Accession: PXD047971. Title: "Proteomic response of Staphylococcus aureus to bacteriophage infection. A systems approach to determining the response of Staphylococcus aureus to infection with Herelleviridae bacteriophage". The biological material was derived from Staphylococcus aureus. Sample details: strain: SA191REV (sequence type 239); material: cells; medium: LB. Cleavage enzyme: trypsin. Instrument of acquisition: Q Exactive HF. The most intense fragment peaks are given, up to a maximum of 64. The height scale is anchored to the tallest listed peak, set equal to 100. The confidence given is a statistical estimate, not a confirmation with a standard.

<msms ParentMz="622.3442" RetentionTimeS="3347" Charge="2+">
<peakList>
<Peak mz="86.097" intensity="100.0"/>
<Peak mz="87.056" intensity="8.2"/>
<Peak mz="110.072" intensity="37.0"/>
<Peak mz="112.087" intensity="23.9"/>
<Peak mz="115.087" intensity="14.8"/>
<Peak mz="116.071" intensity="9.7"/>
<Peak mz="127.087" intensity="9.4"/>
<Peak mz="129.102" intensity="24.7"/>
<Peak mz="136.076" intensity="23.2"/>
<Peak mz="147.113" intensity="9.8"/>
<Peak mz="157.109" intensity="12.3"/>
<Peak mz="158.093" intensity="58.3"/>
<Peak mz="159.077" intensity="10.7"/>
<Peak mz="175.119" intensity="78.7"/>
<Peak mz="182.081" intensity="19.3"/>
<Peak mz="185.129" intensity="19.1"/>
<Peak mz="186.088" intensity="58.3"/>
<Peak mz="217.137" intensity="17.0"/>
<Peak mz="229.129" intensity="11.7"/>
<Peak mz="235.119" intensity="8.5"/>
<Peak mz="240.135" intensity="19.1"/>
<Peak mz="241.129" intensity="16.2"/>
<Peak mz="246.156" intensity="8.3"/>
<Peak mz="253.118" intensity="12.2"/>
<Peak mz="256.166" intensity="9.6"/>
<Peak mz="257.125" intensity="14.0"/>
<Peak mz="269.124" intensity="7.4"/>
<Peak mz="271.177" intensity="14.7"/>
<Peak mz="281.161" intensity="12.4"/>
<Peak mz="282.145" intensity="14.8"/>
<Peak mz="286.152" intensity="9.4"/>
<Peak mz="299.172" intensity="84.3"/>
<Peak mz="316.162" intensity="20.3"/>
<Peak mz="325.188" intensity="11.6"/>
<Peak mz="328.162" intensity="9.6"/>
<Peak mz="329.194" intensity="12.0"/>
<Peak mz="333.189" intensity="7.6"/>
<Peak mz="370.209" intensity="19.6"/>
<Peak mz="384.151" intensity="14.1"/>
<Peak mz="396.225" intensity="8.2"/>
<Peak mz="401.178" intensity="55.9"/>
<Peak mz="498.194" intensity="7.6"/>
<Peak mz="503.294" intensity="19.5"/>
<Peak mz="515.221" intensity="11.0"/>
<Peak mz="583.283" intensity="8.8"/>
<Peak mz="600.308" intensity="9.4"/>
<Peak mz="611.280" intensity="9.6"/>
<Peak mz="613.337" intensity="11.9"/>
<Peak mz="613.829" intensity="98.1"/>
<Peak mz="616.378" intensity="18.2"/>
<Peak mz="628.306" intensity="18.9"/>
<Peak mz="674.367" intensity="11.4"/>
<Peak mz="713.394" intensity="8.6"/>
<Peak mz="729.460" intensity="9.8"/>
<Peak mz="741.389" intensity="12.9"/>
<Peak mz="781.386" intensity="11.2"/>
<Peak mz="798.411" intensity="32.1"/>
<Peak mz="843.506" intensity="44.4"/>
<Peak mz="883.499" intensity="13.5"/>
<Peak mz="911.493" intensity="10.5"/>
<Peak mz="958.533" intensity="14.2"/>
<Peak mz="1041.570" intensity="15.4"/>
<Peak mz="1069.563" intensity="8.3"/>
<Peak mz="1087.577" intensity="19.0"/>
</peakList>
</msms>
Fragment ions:
175.12 → y1
246.16 → y2
333.19 → y3
503.29 → y5
616.38 → y6
729.46 → y7
843.51 → y8
958.53 → y9
1087.58 → y10
286.15 → b2
401.18 → b3
515.22 → b4
628.31 → b5
741.39 → b6
798.41 → b7
911.49 → b8
1069.56 → b10
157.11 → y1-18
158.09 → y1-17
229.13 → y2-17
316.16 → y3-17
269.12 → b2-17
384.15 → b3-17
498.19 → b4-17
611.28 → b5-17
781.39 → b7-17
600.31 → a5
713.39 → a6
883.50 → a8
1041.57 → a10
613.34 → precursor-18^2
613.83 → precursor-17^2
159.08 → int SA
86.10 → L/I immonium
87.06 → N immonium
112.09 → R-17 immonium
Top hit: REDNLIGISAR
Certainty: 99%
Next best: none in contention
Calculated mass: 1242.6680 Da; Intensity explained: 61%; Observed mass: 1242.674 Da